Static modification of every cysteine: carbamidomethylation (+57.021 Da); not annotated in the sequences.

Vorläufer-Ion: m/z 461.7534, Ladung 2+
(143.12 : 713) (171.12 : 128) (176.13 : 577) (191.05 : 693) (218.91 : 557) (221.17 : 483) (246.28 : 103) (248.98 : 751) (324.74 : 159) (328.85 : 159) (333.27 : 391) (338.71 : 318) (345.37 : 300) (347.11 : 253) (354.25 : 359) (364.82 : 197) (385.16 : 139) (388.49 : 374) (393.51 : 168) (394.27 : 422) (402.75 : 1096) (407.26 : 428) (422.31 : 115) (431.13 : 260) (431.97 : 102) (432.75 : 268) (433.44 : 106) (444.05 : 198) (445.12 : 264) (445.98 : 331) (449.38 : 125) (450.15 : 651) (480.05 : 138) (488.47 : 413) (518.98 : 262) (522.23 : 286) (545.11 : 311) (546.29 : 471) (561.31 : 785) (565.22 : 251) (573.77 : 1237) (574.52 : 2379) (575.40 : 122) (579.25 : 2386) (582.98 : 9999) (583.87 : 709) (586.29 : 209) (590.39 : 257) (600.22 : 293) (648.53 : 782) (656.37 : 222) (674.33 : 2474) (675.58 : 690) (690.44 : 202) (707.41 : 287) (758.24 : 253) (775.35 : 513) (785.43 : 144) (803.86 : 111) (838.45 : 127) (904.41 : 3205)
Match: FTQNVSVK
Conf.: fairly high, 90%
Could also be: none
Formula: C41H67N11O13 | Precursor error: +0.3 ppm | Bonds covered: 4 of 7 | Measured neutral mass: 921.492 Da | Order not fixed by the main ion series: N4-V5, S6-K8
Interpreted peaks: 221.17 [a(2)]; 248.98 [b(2)]; 333.27 [y(3)]; 546.29 [y(5)]; 590.39 [b(5)]; 656.37 [y(6)-H2O]; 674.33 [y(6)]; 775.35 [y(7)]

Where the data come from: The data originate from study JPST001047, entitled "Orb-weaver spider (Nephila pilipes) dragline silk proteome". This one is from Nephila pilipes. The sample: material: dragline silk. Peptides were generated by digestion with trypsin. Run on LTQ Orbitrap. MS2 resolution: low (0.5 m/z tolerance).